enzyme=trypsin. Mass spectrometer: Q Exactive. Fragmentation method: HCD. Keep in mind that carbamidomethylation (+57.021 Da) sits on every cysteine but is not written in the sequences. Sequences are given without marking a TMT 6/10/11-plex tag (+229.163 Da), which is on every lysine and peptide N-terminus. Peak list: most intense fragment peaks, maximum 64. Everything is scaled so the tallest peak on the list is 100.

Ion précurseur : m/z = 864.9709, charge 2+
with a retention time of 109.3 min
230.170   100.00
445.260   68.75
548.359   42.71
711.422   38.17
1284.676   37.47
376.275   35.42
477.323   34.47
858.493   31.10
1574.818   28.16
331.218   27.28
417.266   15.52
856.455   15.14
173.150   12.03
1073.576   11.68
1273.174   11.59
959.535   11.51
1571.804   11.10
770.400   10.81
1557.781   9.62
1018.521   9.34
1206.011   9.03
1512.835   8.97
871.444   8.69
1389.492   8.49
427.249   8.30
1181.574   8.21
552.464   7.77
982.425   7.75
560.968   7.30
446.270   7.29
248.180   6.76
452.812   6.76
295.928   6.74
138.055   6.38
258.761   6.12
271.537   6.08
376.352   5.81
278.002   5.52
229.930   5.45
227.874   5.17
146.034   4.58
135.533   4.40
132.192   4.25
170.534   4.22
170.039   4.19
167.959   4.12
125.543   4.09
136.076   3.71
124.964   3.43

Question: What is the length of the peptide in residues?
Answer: 11 residues long.

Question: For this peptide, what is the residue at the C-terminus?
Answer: Lysine, written K.

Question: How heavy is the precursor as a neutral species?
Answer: By the relation M = (m/z − 1.00728) × 2, M is 1727.927 Da.

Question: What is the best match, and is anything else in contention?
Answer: TNPNNTFYATK
Estimated probability: 0.99

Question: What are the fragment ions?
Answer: imm(Y) (136.076), whole tag (230.170), b1 (331.218), y1 (376.275), a2 (417.266), b2-H2O (427.249), b2 (445.260), y2 (477.323), y3 (548.359), y4 (711.422), b5 (770.400), p-NH3²⁺ (856.455), y5 (858.493), b6 (871.444), y6 (959.535), b7 (1018.521), y7 (1073.576), b8 (1181.574), y9 (1284.676)

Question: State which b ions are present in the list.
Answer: b1, b2, b5, b6, b7 and b8.

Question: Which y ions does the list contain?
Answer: y1, y2, y3, y4, y5, y6, y7 and y9.

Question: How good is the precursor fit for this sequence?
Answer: m/z (calc) = 864.9697; error = +1.4 ppm.